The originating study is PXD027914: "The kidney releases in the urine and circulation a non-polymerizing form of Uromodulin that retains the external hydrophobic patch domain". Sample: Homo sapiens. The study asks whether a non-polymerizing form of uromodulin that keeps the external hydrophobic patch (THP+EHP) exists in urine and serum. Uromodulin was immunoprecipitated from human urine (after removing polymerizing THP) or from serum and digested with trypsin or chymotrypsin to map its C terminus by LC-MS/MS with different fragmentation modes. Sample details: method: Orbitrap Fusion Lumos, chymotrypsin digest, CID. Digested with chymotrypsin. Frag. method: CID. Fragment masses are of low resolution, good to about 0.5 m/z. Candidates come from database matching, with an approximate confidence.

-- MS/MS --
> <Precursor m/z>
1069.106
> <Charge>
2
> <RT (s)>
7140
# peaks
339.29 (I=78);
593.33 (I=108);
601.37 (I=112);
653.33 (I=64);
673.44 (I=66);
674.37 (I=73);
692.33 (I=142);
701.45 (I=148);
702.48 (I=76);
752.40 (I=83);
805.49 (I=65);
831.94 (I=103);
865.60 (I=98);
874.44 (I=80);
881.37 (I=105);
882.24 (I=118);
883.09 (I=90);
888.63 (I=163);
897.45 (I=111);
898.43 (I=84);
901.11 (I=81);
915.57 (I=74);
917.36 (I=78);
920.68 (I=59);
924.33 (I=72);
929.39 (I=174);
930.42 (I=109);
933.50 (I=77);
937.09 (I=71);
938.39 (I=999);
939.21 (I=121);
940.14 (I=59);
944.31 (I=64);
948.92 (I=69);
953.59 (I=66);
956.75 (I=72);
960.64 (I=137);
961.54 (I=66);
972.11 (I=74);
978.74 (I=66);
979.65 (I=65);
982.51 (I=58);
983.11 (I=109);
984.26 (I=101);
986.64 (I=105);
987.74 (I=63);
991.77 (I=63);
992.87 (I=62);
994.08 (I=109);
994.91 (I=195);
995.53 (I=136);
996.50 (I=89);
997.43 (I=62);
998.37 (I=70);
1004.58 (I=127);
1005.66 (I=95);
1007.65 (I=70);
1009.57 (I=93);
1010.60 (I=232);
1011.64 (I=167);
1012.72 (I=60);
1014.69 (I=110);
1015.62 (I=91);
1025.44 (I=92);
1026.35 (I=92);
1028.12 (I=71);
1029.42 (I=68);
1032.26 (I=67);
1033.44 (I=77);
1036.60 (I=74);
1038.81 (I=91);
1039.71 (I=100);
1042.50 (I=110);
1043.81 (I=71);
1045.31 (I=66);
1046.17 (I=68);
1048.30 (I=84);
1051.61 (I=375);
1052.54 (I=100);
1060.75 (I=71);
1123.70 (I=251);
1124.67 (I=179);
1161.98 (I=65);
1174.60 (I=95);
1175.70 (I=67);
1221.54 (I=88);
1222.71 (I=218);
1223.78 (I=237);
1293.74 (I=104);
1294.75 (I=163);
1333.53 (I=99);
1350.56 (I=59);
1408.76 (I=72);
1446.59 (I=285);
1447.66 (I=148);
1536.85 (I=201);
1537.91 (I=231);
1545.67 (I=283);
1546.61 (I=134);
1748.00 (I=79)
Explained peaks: {"601.37": "y5", "915.57": "y8 +ANE", "701.45": "b6", "1010.60": "b9 +PVI", "1123.70": "b10 +I", "1222.71": "b11 +V", "1293.74": "b12 +A", "1536.85": "b14 +NE", "938.39": "b17(2+) +PLQ", "986.64": "b18(2+) +P", "1748.00": "y16-H2O", "673.44": "a6", "897.45": "b8 or y8-H2O", "702.48": "b6 isotope", "1011.64": "b9 isotope", "1124.67": "b10 isotope", "1537.91": "b14 isotope"}
Likeliest peptide: KSRESLPVIIVANEPLQPF
Certainty: confident, 99%
Modifications: none; Backbone bonds with an ion: 8 of 18; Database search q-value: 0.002; From protein: Protocadherin Fat 4 (FAT4, Q6V0I7); Position in protein: 3828-3846; Observed mass: 2136.197 Da; Order not shown by the fragments: K1-L6, P7-I9, N13-E14, P15-Q17